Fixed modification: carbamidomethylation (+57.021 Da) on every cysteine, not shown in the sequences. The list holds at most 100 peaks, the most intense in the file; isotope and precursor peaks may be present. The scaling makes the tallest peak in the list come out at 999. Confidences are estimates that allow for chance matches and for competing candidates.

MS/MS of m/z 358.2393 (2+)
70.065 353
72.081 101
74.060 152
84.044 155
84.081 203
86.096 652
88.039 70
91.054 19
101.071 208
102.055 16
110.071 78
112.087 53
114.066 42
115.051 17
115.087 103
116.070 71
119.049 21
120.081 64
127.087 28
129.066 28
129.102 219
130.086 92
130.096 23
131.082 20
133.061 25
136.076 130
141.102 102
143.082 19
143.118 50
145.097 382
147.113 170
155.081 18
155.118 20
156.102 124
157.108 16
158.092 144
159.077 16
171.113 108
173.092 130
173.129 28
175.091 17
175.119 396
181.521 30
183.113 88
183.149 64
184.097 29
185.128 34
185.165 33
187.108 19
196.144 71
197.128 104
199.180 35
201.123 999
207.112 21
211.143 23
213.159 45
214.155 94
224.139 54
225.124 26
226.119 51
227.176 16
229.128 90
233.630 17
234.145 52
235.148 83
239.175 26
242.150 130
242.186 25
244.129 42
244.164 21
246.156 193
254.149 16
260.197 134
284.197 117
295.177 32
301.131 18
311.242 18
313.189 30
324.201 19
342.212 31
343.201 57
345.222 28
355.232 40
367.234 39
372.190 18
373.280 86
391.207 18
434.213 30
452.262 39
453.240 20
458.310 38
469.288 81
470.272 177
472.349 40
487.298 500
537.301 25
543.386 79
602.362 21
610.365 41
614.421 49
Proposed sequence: TAAVLLK - very high
PTMs: none
Elemental formula: C33H62N8O9
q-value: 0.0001
Protein match: Rhoptry neck protein RON8 (RON8, S8F1T4)
Measured neutral mass: 714.464 Da
Ions assigned: 147.113 = y1, 260.197 = y2, 373.280 = y3, 472.349 = y4, 543.386 = y5, 614.421 = y6, 173.092 = b2, 244.129 = b3, 343.201 = b4, 129.102 = y1-H2O, 130.086 = y1-NH3, 242.186 = y2-H2O, 155.081 = b2-H2O, 226.119 = b3-H2O, 74.060 = a1, 145.097 = a2, 242.150 = internal-AAV, 284.197 = internal-AVL, 355.232 = internal-AAVL, 72.081 = Imm-V, 84.081 = Imm-K-NH3, 86.096 = Imm-L/I

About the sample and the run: Source species: Toxoplasma gondii ME49. Conditions of this sample: strain: ME49; extract: in-gel tryptic digest. The digestion used trypsin. The mass spectrometer was Orbitrap Eclipse.